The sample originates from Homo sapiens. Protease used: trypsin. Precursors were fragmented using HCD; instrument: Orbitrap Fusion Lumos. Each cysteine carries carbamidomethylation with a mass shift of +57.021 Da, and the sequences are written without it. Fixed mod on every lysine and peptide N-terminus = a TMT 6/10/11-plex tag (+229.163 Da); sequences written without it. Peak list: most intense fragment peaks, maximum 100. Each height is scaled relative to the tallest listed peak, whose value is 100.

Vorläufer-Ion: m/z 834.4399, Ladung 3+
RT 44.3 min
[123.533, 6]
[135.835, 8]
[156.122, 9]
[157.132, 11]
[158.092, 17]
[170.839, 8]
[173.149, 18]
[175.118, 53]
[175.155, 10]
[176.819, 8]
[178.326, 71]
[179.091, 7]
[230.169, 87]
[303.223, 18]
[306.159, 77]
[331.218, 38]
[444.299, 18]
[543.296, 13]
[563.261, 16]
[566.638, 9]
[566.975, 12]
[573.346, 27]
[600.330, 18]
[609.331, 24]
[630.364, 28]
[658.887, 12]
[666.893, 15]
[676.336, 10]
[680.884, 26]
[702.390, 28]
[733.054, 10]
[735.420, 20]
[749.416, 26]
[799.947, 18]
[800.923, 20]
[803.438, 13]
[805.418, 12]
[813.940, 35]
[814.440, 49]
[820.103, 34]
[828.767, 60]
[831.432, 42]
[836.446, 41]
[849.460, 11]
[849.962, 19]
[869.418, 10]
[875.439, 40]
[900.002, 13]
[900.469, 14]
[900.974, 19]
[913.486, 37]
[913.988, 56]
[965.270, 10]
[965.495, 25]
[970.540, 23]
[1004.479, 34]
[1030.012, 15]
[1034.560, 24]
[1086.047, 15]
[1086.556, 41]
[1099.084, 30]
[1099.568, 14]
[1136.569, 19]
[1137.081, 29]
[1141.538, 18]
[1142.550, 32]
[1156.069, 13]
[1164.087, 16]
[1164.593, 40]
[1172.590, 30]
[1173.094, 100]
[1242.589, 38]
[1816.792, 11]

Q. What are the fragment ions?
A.
  175.12 y1
  306.16 y2
  563.26 y4
  676.34 y5
  875.44 y7
  1004.48 y8
  1141.54 y9
  1242.59 y10
  900.47 y13^2
  1086.05 y16^2
  331.22 b1
  444.30 b2
  573.35 b3
  702.39 b4
  831.43 b5
  630.36 b7^2
  680.88 b8^2
  749.42 b9^2
  813.94 b10^2
  849.46 b11^2
  913.49 b12^2
  1164.09 b16^2
  158.09 y1-17
  805.42 b10-17^2
  303.22 a1
  803.44 a5
  828.77 precursor-17^3
  230.17 tag ion
  814.44 b10^2+i
  849.96 b11^2+i
  900.97 y13^2+i
  913.99 b12^2+i
  1164.59 b16^2+i

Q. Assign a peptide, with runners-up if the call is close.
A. TLEEEAKTHEAQIQEMR 99%

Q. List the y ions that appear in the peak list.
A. y1, y2, y4, y5, y7, y8, y9, y10, y13 and y16.